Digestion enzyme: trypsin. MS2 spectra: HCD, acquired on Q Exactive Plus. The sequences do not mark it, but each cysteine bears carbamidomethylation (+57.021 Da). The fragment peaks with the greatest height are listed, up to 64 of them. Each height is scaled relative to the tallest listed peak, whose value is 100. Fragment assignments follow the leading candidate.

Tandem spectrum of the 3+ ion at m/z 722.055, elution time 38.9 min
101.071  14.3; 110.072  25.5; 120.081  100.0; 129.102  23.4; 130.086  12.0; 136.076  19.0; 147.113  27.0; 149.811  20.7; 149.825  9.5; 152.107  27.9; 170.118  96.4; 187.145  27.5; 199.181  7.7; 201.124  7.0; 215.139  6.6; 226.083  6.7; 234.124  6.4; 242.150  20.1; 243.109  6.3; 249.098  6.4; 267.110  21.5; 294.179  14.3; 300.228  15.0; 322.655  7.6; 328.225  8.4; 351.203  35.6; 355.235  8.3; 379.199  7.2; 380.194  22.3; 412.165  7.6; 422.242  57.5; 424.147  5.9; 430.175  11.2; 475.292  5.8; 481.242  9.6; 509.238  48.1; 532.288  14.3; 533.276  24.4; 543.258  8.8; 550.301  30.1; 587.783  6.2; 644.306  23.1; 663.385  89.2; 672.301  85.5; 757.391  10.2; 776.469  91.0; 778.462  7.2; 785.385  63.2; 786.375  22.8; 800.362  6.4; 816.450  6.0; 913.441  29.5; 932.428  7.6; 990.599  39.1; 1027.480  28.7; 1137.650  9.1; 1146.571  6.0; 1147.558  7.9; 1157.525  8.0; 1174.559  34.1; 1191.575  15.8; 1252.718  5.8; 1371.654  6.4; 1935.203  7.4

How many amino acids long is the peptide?
17 residues in total.

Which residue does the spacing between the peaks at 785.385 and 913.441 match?
The gap amounts to 128.056; the matching residue is glutamine (Q) at residue mass 128.059.

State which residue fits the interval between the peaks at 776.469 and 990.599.
Gap 214.130: lysine (K) with hydroxyisobutyrylation, residue mass 214.132.

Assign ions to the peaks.
147.113 y1; 294.179 y2; 351.203 y3; 422.242 y4; 550.301 y5; 663.385 y6; 776.469 y7; 990.599 y8; 380.194 b3; 509.238 b4; 672.301 b5; 785.385 b6; 913.441 b7; 1027.480 b8; 1174.559 b9; 587.783 b9^2; 129.102 y1-H2O; 130.086 y1-NH3; 533.276 y5-NH3; 1157.525 b9-NH3; 1371.654 b10-NH3; 215.139 a2; 481.242 a4; 644.306 a5; 757.391 a6; 242.150 int IQ; 243.109 int QN; 249.098 int EH-H2O; 267.110 int EH; 300.228 int K[hydroxyisobutyryl]I-CO; 328.225 int K[hydroxyisobutyryl]I; 355.235 int ILQ; 412.165 int HEY-H2O; 430.175 int HEY; 475.292 int FK[hydroxyisobutyryl]I; 543.258 int HEYI; 101.071 imm Q; 110.072 imm H; 120.081 imm F; 136.076 imm Y

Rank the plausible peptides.
LEHEYIQNFK[hydroxyisobutyryl]ILQAGFK
Assignment confidence: 90%
Close rivals: -

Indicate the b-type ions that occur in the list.
b3, b4, b5, b6, b7, b8 and b9.

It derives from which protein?
Microtubule-associated protein RP/EB family member 1 (Mapre1, Q61166), residues 67 to 83.

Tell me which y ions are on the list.
y1, y2, y3, y4, y5, y6, y7 and y8.